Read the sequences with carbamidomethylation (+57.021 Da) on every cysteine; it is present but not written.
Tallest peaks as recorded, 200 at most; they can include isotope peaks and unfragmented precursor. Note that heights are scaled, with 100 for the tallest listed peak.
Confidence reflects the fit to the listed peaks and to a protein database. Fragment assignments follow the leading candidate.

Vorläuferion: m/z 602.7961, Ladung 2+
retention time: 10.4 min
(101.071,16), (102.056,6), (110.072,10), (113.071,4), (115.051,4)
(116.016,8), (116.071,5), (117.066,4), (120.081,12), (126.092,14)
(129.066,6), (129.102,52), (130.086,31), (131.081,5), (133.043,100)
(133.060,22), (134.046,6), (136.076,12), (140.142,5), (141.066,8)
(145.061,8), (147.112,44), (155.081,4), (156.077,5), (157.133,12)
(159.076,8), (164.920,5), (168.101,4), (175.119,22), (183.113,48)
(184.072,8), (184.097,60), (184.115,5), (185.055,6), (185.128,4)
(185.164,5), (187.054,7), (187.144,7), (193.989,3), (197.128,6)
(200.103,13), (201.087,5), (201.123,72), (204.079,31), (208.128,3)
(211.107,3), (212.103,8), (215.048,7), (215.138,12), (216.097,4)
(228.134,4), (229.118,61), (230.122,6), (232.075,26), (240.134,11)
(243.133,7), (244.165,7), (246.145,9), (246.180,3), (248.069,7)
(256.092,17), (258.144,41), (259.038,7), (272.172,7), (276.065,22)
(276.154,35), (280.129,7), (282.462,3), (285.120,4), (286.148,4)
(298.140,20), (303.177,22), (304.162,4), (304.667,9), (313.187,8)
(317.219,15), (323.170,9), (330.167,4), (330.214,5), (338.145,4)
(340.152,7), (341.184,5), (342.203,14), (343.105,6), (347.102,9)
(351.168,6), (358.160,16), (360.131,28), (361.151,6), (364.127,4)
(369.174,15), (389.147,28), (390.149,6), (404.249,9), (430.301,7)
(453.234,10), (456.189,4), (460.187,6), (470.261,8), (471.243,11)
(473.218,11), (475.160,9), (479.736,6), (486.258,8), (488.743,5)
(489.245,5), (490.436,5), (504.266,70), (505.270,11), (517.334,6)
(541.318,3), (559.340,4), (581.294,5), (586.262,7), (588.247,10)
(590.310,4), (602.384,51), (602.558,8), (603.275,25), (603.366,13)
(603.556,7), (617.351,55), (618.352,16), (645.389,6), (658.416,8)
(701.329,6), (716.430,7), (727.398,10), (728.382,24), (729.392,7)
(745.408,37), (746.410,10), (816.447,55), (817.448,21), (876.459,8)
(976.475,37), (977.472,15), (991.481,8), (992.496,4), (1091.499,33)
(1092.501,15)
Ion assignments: 147.112 [y_1]; 276.154 [y_2]; 504.266 [y_3]; 617.351 [y_4]; 745.408 [y_5]; 816.447 [y_6]; 976.475 [y_7]; 488.743 [y_7++]; 1091.499 [y_8]; 229.118 [b_2]; 389.147 [b_3]; 460.187 [b_4]; 588.247 [b_5]; 701.329 [b_6]; 129.102 [y_1-H2O]; 130.086 [y_1-NH3]; 258.144 [y_2-H2O]; 486.258 [y_3-H2O]; 727.398 [y_5-H2O]; 728.382 [y_5-NH3]; 479.736 [y_7-H2O++]; 211.107 [b_2-H2O]; 201.123 [a_2]; 361.151 [a_3]; 200.103 [internal AQ]; 204.079 [internal CA-CO]; 232.075 [internal CA]; 248.069 [internal DC-CO]; 276.065 [internal DC]; 313.187 [internal AQL]; 330.167 [internal K[+100.0160]E-CO]; 340.152 [internal K[+100.0160]E-H2O]; 342.203 [internal LK[+100.0160]]; 347.102 [internal DCA]; 358.160 [internal K[+100.0160]E]; 360.131 [internal CAQ]; 453.234 [internal LK[+100.0160]E-H2O]; 470.261 [internal QLK[+100.0160]]; 471.243 [internal LK[+100.0160]E]; 473.218 [internal CAQL]; 475.160 [internal DCAQ]; 101.071 [Imm-Q]; 102.056 [Imm-E]; 133.043 [Imm-C(cam)]; 134.046 [Imm-C(cam) 13C]; 230.122 [b_2 13C]; 390.149 [b_3 13C]; 489.245 [y_7++ 13C]; 505.270 [y_3 13C]; 618.352 [y_4 13C]; 729.392 [y_5-NH3 13C]; 746.410 [y_5 13C]; 817.448 [y_6 13C]; 977.472 [y_7 13C]; 1092.501 [y_8 13C]
ID: LDCAQLK[+100.0160]EK
Probability correct: 99%
PTMs: succinylation on K7
Elemental formula: C50H85N13O19S
Calculated monoisotopic mass: 1203.5805 Da
Precursor mass error: -2.4 ppm
Protein: 2',3'-cyclic-nucleotide 3'-phosphodiesterase (Cnp, P16330)
Order not fixed by the main ion series: none

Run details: The sample was prepared from Mus musculus. Sample details: strain: C57BL/6; material: brain tissue; treatment: sham (saline injection); time: 3 days after surgery; extract: succinyllysine-enriched peptides. Proteolysis was carried out with trypsin. Fragmentation was carried out by HCD, with Q Exactive HF as the instrument.